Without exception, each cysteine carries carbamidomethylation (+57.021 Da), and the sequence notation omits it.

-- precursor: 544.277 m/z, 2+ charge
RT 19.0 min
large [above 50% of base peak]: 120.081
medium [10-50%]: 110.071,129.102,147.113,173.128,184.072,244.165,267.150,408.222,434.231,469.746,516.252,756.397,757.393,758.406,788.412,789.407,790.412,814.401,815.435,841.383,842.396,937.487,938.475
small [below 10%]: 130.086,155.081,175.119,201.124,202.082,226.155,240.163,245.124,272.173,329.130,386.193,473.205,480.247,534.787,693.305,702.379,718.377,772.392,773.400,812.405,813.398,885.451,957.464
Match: GSGAPGNLASTR [firm]
Calculated mass: 1086.5418 Da | Intensity explained: 15% | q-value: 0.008 | Organism: Mus musculus | Order not shown by the fragments: G1-G3, G6-L8, A9-T11
Labelled peaks: 175.119 -> y1, 434.231 -> y4, 718.377 -> y7, 815.435 -> y8, 408.222 -> y8(2+), 202.082 -> b3, 184.072 -> b3-18

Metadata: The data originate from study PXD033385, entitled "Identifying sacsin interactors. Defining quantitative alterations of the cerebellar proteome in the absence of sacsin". The study covers Homo sapiens and Mus musculus. Experimental condition: strain: C57BL/6; material: cerebellum; genotype: Sacs knockout; extract: whole tissue lysate (8 M urea); method: Orbitrap Exploris 480. The proteins underwent trypsin digestion. Note that fragmentation was by HCD.